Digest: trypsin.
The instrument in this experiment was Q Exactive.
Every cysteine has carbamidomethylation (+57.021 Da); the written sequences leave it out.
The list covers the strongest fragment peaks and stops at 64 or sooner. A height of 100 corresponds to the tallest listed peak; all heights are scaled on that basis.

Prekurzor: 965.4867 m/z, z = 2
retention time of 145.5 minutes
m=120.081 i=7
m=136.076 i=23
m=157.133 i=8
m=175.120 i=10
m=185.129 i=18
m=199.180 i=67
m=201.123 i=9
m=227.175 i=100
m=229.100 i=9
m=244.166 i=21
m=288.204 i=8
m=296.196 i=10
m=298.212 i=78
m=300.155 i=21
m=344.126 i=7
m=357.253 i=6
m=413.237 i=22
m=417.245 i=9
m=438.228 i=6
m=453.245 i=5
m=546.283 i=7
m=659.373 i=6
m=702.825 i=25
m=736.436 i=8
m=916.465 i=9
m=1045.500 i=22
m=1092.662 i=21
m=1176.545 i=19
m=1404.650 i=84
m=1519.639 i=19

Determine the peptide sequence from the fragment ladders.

For the precursor at m/z 965.4867 in charge state 2+, the neutral mass is 1928.959 Da.

y ions read from the C-terminal end; the starting point is water plus a proton (19.018):
y1 175.120: +156.102 = R
y2 288.204: +113.084 = L/I
y3 417.245: +129.041 = E
y4 546.283: +129.038 = E
y5 659.373: +113.090 = L/I
y7 916.465: +257.092 = a gap consistent with C(+57.02) + P, or E + Q
y8 1045.500: +129.035 = E
y9 1176.545: +131.045 = M
y11 1404.650: +228.105 = a gap consistent with D + L/I, or E + V, or M + P, or N + N
Gap between the last y ion and the whole peptide (MH+): 525.32 = an unassigned stretch

b series (read from the N-terminus; start 1.007, a proton):
b2 227.175: +226.168 = a mass that would fit L/I + L/I
b3 298.212: +71.037 = A

Joining the ladders at b 298.212 and y 1404.650: 228.11 = a gap consistent with D + L/I, or E + V, or M + P

Result: [gap 226.168]A[gap 228.11][gap 228.105]ME[gap 257.092]LEELR, incomplete where a mass is shown. Each L may be isoleucine.

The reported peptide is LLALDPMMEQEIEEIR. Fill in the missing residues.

226.168: LL, 226.168 by calculation
228.11: LD, 228.111 by calculation
228.105: PM, 228.093 by calculation
257.092: QE, 257.101 by calculation
The peptide's calculated mass is 1928.959 Da.

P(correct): 99%
Ions assigned:
227.175 → b2
1404.650 → y11
298.212 → b3
199.180 → a2
702.825 → y11^2
1045.500 → y8
413.237 → int(LALD)
300.155 → int(ALD)
1176.545 → y9
185.129 → int(LA)
175.120 → y1
229.100 → int(PM)
417.245 → y3
916.465 → y7
157.133 → int(LA-CO)
288.204 → y2
344.126 → int(DPM)
546.283 → y4
659.373 → y5